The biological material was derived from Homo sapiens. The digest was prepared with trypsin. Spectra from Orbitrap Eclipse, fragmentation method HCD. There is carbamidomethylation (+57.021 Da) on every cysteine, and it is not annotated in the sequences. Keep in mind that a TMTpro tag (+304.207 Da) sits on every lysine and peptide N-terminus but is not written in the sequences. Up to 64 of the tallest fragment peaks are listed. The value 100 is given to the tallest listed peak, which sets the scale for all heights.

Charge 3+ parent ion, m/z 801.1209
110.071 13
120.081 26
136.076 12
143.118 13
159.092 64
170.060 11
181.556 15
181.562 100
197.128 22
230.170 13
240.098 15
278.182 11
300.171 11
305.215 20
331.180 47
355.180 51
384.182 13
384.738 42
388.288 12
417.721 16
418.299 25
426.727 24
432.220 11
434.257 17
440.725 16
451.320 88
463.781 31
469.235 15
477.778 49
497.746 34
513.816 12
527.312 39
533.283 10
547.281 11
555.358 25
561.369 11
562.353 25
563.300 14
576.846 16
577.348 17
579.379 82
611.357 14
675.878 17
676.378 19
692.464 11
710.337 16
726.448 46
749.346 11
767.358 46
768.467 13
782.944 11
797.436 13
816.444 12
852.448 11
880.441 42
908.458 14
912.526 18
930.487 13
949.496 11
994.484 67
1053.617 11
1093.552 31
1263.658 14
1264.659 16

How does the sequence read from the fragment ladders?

With a charge of 3+, the precursor at m/z 801.1209 amounts to 2400.341 Da as a neutral molecule.

Starting from water plus a proton (19.018), the y series reads from the C-terminus:
y1 451.320: +432.302 = K(+304.21)
y2 579.379: +128.059 = Q
y3 726.448: +147.069 = F
y4 912.526: +186.078 = W
Remaining mass between the last y ion and MH+: 1488.82 = an unassigned stretch

Beginning at a proton (1.007), read the b ions from the N-terminus:
b1 434.257: +433.250 = E with the terminal +304.21
b2 563.300: +129.043 = E
b3 710.337: +147.037 = M(+15.99)
b4 767.358: +57.021 = G
b5 880.441: +113.083 = L/I
b? 994.484: +114.043 = tentatively N, or G + G
b? 1093.552: +99.068 = V
b? 1263.658: +170.106 = perhaps A + V, or G + L/I (order unknown)

Given the precursor mass, the b ion at 1263.658 and the y ion at 912.526 break bonds that are 226.17 apart: tentatively L/I + L/I

Result: EEM(ox)GL(114.043 Da)V(170.106 Da)(226.17 Da)WFQK, incomplete where a mass is shown. L = Leu or Ile.

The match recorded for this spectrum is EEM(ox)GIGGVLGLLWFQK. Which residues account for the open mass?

Gap 114.043 -> GG (114.043)
Gap 170.106 -> LG (170.106)
Gap 226.17 -> LL (226.168)
Calculated mass 2400.337 Da; observed 2400.341 Da.

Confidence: 99%
Ions assigned: y1 (451.32), y2 (579.38), y3 (726.45), y4 (912.53), b1 (434.26), b2 (563.30), b3 (710.34), b4 (767.36), b5 (880.44), b7 (994.48), b8 (1093.55), b10 (1263.66), y2-H2O (561.37), y2-NH3 (562.35), b4-H2O (749.35), b5-CH4SO (816.44), b7-CH4SO (930.49), a5 (852.45), Imm-F (120.08), Imm-W (159.09), whole tag (305.22), b10 13C (1264.66)